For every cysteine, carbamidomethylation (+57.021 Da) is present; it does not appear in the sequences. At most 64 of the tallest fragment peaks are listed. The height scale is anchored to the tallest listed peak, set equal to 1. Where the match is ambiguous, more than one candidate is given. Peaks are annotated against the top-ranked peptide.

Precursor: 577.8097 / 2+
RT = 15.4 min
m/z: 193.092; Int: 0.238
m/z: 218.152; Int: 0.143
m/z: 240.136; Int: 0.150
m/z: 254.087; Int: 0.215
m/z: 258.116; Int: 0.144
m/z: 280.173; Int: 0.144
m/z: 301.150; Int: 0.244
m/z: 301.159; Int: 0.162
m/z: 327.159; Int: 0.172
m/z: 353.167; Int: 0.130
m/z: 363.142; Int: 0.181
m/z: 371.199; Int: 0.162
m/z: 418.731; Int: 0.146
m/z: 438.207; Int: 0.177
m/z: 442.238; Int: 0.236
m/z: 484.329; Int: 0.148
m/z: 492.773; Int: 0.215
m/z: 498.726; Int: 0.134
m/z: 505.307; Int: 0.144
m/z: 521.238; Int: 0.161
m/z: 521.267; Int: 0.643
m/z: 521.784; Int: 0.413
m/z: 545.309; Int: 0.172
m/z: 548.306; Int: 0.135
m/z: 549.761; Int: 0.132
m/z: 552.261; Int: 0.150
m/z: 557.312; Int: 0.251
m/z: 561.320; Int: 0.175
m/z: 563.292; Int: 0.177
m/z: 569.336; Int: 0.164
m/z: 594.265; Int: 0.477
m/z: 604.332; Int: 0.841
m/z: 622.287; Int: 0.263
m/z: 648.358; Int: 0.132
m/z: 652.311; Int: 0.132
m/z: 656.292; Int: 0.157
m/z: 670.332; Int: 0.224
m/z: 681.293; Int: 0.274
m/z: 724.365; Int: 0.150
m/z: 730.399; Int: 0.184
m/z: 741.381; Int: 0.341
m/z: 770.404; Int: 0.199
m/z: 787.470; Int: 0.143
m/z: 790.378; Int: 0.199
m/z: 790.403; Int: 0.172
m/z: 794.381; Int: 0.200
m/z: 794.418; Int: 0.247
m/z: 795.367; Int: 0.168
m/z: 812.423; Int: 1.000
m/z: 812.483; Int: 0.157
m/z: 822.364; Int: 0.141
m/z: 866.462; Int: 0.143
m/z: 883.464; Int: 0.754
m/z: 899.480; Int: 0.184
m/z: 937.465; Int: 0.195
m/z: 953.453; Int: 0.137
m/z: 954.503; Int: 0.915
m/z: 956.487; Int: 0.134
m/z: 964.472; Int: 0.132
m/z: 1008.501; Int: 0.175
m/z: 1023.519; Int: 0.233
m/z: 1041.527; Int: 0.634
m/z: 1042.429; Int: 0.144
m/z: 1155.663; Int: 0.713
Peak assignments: 812.423 = y7; 954.503 = y9; 604.332 = y5; 883.464 = y8; 521.267 = y10^2; 1041.527 = y10; 741.381 = y6; 794.418 = y7-H2O; 301.150 = int SAAA; 442.238 = y8^2; 1023.519 = y10-H2O; 794.381 = b8; 937.465 = y9-NH3; 1008.501 = b10; 371.199 = y6^2; 724.365 = y6-NH3
Candidate peptides:
- ISAAAHNELTK (99%)
Mods: none | Elemental formula: C49H83N15O17 | Theoretical neutral mass: 1153.6091 Da | Matched intensity: 43% | Cleavages seen: 8 of 10 | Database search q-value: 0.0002 | Neutral mass: 1153.605 Da | Residues the ladder does not order: N7-E8, L9-T10

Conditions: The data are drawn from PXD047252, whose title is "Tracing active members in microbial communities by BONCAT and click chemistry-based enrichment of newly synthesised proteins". The study covers Saccharomyces cerevisiae and Escherichia coli str. K-12 substr. W3110. Recorded for this sample: extract: newly synthesised protein eluate (amino acid-blocked streptavidin beads). The digest was prepared with trypsin. The measurements were made on Bruker Daltonics timsTOF series.